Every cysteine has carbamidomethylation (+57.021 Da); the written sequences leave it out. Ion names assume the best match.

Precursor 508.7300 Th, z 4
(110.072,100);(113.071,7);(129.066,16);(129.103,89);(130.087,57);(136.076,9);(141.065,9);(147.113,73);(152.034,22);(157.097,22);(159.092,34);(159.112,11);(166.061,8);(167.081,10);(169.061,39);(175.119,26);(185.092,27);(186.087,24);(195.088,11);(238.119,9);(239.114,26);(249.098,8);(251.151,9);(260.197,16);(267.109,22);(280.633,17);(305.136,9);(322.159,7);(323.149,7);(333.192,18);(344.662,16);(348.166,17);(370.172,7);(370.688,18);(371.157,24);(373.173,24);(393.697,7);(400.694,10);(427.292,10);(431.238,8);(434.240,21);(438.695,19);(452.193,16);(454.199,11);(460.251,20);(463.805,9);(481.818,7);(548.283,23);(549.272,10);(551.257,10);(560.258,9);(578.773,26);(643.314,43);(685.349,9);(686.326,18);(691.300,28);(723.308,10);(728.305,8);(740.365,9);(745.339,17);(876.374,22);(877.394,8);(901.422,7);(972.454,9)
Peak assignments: 147.113 -> y1 +K | 333.192 -> y2 +W | 434.240 -> y3 +T | 548.283 -> y4 +N | 393.697 -> y6++ +TH | 901.422 -> y7 +N[Deamidated] | 972.454 -> y8 +A | 578.773 -> y10++ +PS | 186.087 -> b2 +GQ | 323.149 -> b3 +H | 452.193 -> b4 +E | 551.257 -> b5 +V | 344.662 -> b6++ +H | 745.339 -> b7 +G | 373.173 -> b7++ | 876.374 -> b8 +M | 438.695 -> b8++ | 129.103 -> y1-H2O | 130.087 -> y1-NH3 | 169.061 -> b2-NH3 | 305.136 -> b3-H2O | 728.305 -> b7-NH3 | 157.097 -> internal PS-CO | 167.081 -> internal PS-H2O | 185.092 -> internal PS | 195.088 -> internal HG | 239.114 -> internal TH | 249.098 -> internal HE-H2O | 267.109 -> internal HE | 371.157 -> internal PSAN[Deamidated] | 110.072 -> immonium H | 159.092 -> immonium W
Assignment: GQHEVHGMPSAN[Deamidated]THNTWK
Posterior probability: 75%
Alternative assignments: GQHEVHGMPSANTHN[Deamidated]TWK (20%)
From protein: Stromal cell-derived factor 2-like protein 1 (SDF2L1, Q9HCN8); Neutral mass: 2030.891 Da

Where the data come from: Source species: Homo sapiens. Proteins were proteolysed with trypsin. The experiment used HCD for fragmentation.